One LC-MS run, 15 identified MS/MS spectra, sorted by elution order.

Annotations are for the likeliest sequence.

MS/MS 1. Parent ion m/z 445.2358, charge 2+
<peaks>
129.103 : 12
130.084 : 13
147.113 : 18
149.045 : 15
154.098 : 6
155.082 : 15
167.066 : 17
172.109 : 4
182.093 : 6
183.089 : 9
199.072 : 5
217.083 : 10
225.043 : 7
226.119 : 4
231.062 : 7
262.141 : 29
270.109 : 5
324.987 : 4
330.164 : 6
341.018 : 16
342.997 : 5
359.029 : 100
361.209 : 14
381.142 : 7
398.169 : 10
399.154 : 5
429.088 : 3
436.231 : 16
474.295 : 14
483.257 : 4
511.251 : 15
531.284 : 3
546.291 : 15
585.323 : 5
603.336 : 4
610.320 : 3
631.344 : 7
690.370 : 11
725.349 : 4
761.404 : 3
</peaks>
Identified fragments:
147.113 y1 +K
262.141 y2 +D
361.209 y3 +V
474.295 y4 +L
603.336 y5 +E
690.370 y6 +S
761.404 y7 +A
129.103 y1-H2O
585.323 y5-H2O
182.093 b2-H2O
270.109 b3-NH3
398.169 b4-H2O
399.154 b4-NH3
511.251 b5-H2O
610.320 b6-H2O
725.349 b7-H2O
172.109 a2
436.231 precursor-H2O++
Peptide candidates:
1. QASELVDK, near certain, 99%

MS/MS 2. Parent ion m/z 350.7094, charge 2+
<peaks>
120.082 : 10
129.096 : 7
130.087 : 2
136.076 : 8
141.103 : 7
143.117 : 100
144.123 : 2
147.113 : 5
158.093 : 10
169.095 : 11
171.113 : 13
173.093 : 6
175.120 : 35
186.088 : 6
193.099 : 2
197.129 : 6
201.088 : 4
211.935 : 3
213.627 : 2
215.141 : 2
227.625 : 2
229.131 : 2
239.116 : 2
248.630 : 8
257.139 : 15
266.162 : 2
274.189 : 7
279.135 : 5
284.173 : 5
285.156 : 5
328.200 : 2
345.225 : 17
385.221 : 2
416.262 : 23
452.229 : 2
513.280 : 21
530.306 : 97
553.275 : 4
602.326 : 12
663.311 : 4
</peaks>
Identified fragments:
175.120 y1 +R
274.189 y2 +V
345.225 y3 +A
416.262 y4 +A
530.306 y5 +N
171.113 b2 +GI
285.156 b3 +N
158.093 y1-NH3
328.200 y3-NH3
513.280 y5-NH3
143.117 a2
186.088 internal-NA
Peptide candidates:
1. GINAAVR, near certain, 99%

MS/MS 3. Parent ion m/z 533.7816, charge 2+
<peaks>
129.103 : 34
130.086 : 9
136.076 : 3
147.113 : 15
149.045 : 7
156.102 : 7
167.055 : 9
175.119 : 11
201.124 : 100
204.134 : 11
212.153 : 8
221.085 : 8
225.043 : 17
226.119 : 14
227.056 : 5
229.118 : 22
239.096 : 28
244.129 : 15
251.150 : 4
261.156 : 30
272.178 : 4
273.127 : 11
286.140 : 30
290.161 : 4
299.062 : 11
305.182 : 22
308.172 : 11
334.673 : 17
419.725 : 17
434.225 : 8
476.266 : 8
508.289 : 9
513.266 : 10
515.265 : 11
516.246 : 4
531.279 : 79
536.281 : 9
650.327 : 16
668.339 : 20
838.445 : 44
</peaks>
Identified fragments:
147.113 y1 +K
204.134 y2 +G
305.182 y3 +T
434.225 y4 +E
531.279 y5 +P
668.339 y6 +H
334.673 y6++
838.445 y8 +GL
419.725 y8++
476.266 y9++ +I
229.118 b2 +DI
286.140 b3 +G
536.281 b5 +LH
129.103 y1-H2O
130.086 y1-NH3
513.266 y5-H2O
650.327 y6-H2O
201.124 a2
508.289 a5
251.150 internal-LH
308.172 internal-GLH
Peptide candidates:
1. DIGLHPETGK, near certain, 99%

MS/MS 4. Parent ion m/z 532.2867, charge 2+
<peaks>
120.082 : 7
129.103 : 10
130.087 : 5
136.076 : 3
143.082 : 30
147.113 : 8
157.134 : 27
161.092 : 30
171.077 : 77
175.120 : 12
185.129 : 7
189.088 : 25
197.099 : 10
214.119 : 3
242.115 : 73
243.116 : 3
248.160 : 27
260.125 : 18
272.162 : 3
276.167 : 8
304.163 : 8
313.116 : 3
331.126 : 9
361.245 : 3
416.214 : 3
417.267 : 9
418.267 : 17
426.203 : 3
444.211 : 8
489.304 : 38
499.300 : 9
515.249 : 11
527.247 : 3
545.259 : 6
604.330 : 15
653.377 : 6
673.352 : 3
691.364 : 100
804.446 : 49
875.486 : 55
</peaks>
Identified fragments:
147.113 y1 +K
248.160 y2 +T
361.245 y3 +L
418.267 y4 +G
489.304 y5 +A
604.330 y6 +D
691.364 y7 +S
804.446 y8 +I
875.486 y9 +A
189.088 b2 +ST
260.125 b3 +A
129.103 y1-H2O
130.087 y1-NH3
673.352 y7-H2O
171.077 b2-H2O
242.115 b3-H2O
161.092 a2
157.134 internal-AI-CO
185.129 internal-AI
272.162 internal-AIS
331.126 internal-SDAG
Peptide candidates:
1. STAISDAGLTK, near certain, 99%

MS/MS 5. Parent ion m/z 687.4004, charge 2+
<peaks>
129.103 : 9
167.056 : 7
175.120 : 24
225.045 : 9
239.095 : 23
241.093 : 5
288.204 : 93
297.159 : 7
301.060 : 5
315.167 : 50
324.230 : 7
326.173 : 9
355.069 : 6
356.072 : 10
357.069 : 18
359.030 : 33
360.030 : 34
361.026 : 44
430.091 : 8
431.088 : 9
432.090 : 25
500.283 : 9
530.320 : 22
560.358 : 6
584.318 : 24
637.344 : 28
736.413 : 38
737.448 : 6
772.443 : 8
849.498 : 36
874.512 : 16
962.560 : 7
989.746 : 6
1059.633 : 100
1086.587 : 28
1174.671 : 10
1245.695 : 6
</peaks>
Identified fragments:
175.120 y1 +R
288.204 y2 +I
500.283 y4 +PD
637.344 y5 +H
736.413 y6 +V
849.498 y7 +I
1059.633 y9 +PI
530.320 y9++
1174.671 y10 +D
1245.695 y11 +A
315.167 b3 +KAD
737.448 b7
874.512 b8 +H
1086.587 b10 +PD
297.159 b3-H2O
324.230 internal-PII
326.173 internal-DPI
560.358 internal-PIIVH
Peptide candidates:
1. KADPIIVHPDIR, near certain, 99%

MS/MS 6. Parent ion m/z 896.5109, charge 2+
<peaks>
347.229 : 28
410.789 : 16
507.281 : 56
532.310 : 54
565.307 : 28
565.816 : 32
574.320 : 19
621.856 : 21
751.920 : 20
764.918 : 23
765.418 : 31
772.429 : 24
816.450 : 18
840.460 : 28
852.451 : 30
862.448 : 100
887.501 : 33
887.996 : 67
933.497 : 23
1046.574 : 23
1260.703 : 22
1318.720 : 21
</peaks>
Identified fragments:
347.229 y3 +TVK
532.310 y5 +GQ
507.281 b4
933.497 b8
1046.574 b9 +L
574.320 b10++ +T
1260.703 b11 +I
565.307 b10-H2O++
621.856 b11-H2O++
764.918 b14-H2O++
765.418 b14-NH3++
887.501 precursor-H2O++
887.996 precursor-NH3++
Peptide candidates:
1. RVNHPSEILTIGQTVK, very likely, 90%

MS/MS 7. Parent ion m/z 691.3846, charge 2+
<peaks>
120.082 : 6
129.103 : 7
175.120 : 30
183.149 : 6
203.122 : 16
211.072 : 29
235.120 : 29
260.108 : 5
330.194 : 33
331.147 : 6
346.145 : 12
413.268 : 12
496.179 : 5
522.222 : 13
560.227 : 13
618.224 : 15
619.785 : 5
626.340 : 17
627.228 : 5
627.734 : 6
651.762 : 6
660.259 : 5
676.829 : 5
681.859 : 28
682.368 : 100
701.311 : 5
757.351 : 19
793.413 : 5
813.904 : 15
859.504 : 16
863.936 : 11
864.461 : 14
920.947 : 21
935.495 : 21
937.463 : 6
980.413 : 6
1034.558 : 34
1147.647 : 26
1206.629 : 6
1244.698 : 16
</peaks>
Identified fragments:
175.120 y1 +R
793.413 y7
864.461 y8 +A
935.495 y9 +A
1034.558 y10 +V
1147.647 y11 +L
1244.698 y12 +P
235.120 b2 +HP
330.194 b3-H2O
682.368 precursor-H2O++
Peptide candidates:
1. HPLVAAIVGAYDR, near certain, 99%

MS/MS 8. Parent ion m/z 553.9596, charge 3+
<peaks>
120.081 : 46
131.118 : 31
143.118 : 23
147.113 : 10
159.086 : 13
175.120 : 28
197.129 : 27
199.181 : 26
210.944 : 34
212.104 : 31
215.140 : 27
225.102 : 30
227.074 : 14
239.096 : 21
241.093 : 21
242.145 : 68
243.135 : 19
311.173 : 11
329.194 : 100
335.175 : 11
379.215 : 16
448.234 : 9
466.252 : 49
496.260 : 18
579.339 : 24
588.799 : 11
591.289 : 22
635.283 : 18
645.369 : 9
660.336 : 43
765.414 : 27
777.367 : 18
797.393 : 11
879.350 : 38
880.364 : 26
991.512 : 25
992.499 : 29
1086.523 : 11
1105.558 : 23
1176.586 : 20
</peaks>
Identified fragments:
175.120 y1 +R
329.194 y3 +PG
466.252 y4 +H
579.339 y5 +L
765.414 y6 +W
991.512 y8 +PE
496.260 y8++
1105.558 y10 +GG
1176.586 y11 +A
588.799 y11++
212.104 internal-GGP
Peptide candidates:
1. IQIEAGGPEWLHPGR, near certain, 99%

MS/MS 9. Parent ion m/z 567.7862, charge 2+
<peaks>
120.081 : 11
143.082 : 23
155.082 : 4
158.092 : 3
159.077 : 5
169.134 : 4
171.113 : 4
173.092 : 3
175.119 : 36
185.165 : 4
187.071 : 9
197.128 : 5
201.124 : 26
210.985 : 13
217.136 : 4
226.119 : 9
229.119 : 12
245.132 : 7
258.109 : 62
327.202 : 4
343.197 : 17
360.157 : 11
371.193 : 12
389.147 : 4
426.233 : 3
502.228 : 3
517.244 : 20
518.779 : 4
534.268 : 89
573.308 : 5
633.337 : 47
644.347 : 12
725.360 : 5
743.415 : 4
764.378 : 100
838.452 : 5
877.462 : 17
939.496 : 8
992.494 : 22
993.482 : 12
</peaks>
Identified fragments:
175.119 y1 +R
534.268 y4 +PFD
633.337 y5 +V
764.378 y6 +M
877.462 y7 +I
992.494 y8 +D
143.082 b2 +AA
258.109 b3 +D
371.193 b4 +I
158.092 y1-NH3
517.244 y4-NH3
343.197 a4
159.077 internal-AD-CO
169.134 internal-VP-CO
187.071 internal-AD
197.128 internal-VP
201.124 internal-DI-CO
217.136 internal-IM-CO
229.119 internal-DI
245.132 internal-IM
360.157 internal-DIM
120.081 imm(F)
Peptide candidates:
1. AADIMVPFDR, near certain, 99%

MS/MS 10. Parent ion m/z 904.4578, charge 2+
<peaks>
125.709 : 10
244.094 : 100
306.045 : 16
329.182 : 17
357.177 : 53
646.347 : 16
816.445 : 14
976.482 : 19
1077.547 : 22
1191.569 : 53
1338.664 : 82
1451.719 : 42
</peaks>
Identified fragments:
646.347 y6
816.445 y8 +AV
976.482 y9 +C[Carbamidomethyl]
1077.547 y10 +T
1191.569 y11 +N
1338.664 y12 +F
1451.719 y13 +I
244.094 b3 +DGA
357.177 b4 +I
329.182 a4
Peptide candidates:
1. DGAIIFNTC[Carbamidomethyl]AVTAEAVR, near certain, 99%

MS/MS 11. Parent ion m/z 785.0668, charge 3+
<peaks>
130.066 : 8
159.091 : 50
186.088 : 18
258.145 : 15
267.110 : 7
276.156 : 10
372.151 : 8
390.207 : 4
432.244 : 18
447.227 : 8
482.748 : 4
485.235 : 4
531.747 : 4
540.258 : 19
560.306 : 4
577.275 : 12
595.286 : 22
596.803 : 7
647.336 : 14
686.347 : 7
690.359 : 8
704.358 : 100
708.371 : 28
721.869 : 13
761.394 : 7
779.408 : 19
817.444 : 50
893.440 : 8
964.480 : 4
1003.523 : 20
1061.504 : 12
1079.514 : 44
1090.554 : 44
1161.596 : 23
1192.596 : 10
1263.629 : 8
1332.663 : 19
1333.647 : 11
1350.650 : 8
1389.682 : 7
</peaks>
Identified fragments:
276.156 y2 +EK
432.244 y4 +GV
560.306 y5 +Q
647.336 y6 +S
704.358 y7 +G
817.444 y8 +L
1003.523 y9 +W
1090.554 y10 +S
1161.596 y11 +A
1389.682 y13 +DL
267.110 b2 +EH
595.286 b6
708.371 b7 +I
779.408 b8 +A
390.207 b8++
893.440 b9 +N
447.227 b9++
964.480 b10 +A
482.748 b10++
1079.514 b11 +D
540.258 b11++
1192.596 b12 +L
596.803 b12++
1263.629 b13 +A
1350.650 b14 +S
258.145 y2-H2O
130.066 y2-NH3++
686.347 y7-H2O
721.869 y14-H2O++
577.275 b6-H2O
690.359 b7-H2O
761.394 b8-H2O
1061.504 b11-H2O
531.747 b11-NH3++
1332.663 b14-H2O
1333.647 b14-NH3
186.088 internal-AN
372.151 internal-ANAD
159.091 imm(W)
Peptide candidates:
1. EHGATVIANADLASWLGSQGVEK, near certain, 99%

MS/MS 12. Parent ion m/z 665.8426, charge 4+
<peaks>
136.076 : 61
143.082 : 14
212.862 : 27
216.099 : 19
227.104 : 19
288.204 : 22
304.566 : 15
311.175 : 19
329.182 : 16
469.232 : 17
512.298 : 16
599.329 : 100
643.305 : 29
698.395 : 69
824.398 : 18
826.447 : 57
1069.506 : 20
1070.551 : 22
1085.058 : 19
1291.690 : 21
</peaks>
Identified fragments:
512.298 y4
599.329 y5 +S
698.395 y6 +V
826.447 y7 +Q
1085.058 y18++
216.099 b2 +NT
329.182 b3 +L
311.175 b3-H2O
227.104 internal-PE
469.232 internal-PEIE
136.076 imm(Y)
Peptide candidates:
1. NTLYPEIEPFKEEMLQVSSLHR, very likely, 90%

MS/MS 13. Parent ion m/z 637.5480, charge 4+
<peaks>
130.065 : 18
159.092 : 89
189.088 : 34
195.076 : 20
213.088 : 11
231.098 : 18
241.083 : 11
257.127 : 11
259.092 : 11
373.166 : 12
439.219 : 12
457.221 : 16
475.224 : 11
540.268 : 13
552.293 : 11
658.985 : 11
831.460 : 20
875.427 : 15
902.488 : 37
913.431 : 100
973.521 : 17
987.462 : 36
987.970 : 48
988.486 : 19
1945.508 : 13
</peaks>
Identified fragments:
439.219 y3 +YEK
540.268 y4 +T
913.431 y7 +PFE
457.221 y7++
987.462 y15++
259.092 b2 +EE
241.083 b2-H2O
231.098 a2
373.166 internal-WW
552.293 internal-PGLHF
159.092 imm(W)
987.970 y15++ 13C
Peptide candidates:
1. EEVSEPGLHFHWWPFETYEK, very likely, 90%

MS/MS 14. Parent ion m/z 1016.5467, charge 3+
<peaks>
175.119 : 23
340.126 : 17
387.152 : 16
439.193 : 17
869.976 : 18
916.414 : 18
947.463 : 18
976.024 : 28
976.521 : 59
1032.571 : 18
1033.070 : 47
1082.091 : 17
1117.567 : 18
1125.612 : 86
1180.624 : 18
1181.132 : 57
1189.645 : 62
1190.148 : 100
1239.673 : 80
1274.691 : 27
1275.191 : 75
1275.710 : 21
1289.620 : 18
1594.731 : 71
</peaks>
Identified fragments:
175.119 y1 +R
869.976 y15++
976.024 y17++ +PD
1032.571 y18++ +L
1082.091 y19++ +V
1125.612 y20++ +S
1189.645 y21++ +Q
1274.691 y23++ +AV
387.152 b4
1180.624 y21-H2O++
1181.132 y21-NH3++
976.521 y17++ 13C
1190.148 y21++ 13C
1275.191 y23++ 13C
Peptide candidates:
1. AEGEIAVQSVLPDTVVLRPSIIFGHEDR, very likely, 90%

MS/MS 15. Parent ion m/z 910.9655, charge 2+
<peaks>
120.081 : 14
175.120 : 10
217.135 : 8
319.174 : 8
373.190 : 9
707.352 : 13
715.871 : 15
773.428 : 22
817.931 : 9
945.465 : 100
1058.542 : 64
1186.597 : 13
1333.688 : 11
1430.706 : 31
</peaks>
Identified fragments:
175.120 y1 +R
773.428 y7
945.465 y9 +GD
1058.542 y10 +L
1186.597 y11 +Q
1333.688 y12 +F
1430.706 y13 +P
715.871 y13++
707.352 y13-NH3++
373.190 b4-H2O
120.081 imm(F)
Peptide candidates:
1. VSFGPFQLGDLEEGAVR, very likely, 90%

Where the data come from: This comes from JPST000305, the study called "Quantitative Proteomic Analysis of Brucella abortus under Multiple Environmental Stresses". Taxonomy: Brucella abortus. Conditions of this sample: strain: 104-M; material: cells. Enzyme used for proteolysis: trypsin. The experiment used Q Exactive as its mass spectrometer.